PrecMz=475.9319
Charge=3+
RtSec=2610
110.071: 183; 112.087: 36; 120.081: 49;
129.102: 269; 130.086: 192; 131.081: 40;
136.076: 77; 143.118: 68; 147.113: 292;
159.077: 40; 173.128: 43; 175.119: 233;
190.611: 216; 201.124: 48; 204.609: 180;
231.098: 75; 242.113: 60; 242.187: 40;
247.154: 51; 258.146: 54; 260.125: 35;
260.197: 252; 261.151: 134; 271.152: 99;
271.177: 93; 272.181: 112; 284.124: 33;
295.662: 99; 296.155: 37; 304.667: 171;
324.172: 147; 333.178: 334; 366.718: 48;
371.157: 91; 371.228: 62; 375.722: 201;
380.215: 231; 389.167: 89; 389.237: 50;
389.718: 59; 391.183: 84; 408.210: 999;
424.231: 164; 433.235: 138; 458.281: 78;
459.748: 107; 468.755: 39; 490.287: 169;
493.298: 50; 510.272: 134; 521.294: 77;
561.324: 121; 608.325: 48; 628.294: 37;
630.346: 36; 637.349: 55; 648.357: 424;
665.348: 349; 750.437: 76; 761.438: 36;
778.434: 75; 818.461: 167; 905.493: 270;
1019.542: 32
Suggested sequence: RNHLSGISATELK
Reliability: 99%
Modified residues: none
Calculated mass: 1424.7736 Da
Precursor mass error: +0.2 ppm
Bonds covered: 11 of 12
Protein: FAD-dependent thymidylate synthase (GQ588_02615, A0A857DEC8)
Position in protein: 20-32
What each peak is: 110.071: immonium H, 112.087: immonium R-NH3, 129.102: y1-H2O, 130.086: y1-NH3, 131.081: internal SA-CO, 147.113: y1, 159.077: internal SA, 173.128: internal LS-CO, 201.124: internal LS, 204.609: b3^2+, 231.098: internal TE, 242.113: internal SAT-H2O, 242.187: y2-H2O, 258.146: internal LSG, 260.125: internal SAT, 260.197: y2, 261.151: b4^2+, 271.152: b2, 295.662: b5-H2O^2+, 296.155: b5-NH3^2+, 304.667: b5^2+, 324.172: b6-H2O^2+, 333.178: b6^2+, 371.228: y3-H2O, 380.215: a3, 389.167: internal SATE, 389.237: y3, 389.718: b7^2+, 391.183: b3-NH3, 408.210: b3, 424.231: b8-H2O^2+, 433.235: b8^2+, 459.748: b9-H2O^2+, 468.755: b9^2+, 490.287: y4, 493.298: a4, 510.272: b10-H2O^2+, 521.294: b4, 561.324: y5, 608.325: b5, 630.346: y6-H2O, 637.349: a6, 648.357: y6, 665.348: b6, 750.437: a7, 761.438: y7, 778.434: b7, 818.461: y8, 905.493: y9, 1019.542: b10-H2O

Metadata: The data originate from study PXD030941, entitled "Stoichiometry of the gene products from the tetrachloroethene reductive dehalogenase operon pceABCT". Material from Dehalobacter restrictus was analysed. The peptides result from digestion with trypsin. Tandem mass spectra were obtained on Orbitrap Exploris 480 by means of HCD fragmentation.